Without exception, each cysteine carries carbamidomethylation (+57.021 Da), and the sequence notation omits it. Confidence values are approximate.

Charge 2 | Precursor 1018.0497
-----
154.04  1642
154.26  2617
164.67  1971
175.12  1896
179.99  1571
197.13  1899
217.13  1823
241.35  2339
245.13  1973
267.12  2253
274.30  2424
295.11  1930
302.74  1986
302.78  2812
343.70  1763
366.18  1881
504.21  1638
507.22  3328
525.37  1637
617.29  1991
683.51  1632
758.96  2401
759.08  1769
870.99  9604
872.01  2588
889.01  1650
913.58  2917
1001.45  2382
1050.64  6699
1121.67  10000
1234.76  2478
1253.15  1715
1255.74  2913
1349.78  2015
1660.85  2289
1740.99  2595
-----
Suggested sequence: M(+15.99)FPFFDIAHSLLAALAVR [good, 90%]
Modified residues: oxidation on M1; Monoisotopic mass: 2034.0761 Da; Precursor mass error: +4.3 ppm; Cleavages seen: 7 of 17; Source protein: GH25683p (Dmel\CG4239, Q9VXG9); Location: 18-35; Protein's organism: Drosophila melanogaster; Neutral mass: 2034.085 Da; Order taken from the database: M1-F2, P3-F5, S10-V17
Ion assignments: {"175.12": "y1 +R", "913.58": "y9", "1050.64": "y10 +H", "1121.67": "y11 +A", "1234.76": "y12 +I", "1349.78": "y13 +D", "1740.99": "y16 +PFF", "870.99": "y16²⁺", "295.11": "b2 +M(+15.99)F", "267.12": "a2", "217.13": "internal-FP-CO", "245.13": "internal-FP", "507.22": "internal-PFFD"}

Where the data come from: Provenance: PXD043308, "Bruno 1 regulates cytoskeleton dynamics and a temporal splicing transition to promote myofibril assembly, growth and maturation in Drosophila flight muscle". Taxonomy: Drosophila melanogaster. Conditions of this sample: material: flight muscle. Digestion was done with trypsin. MS2 spectra: HCD, acquired on Q Exactive HF.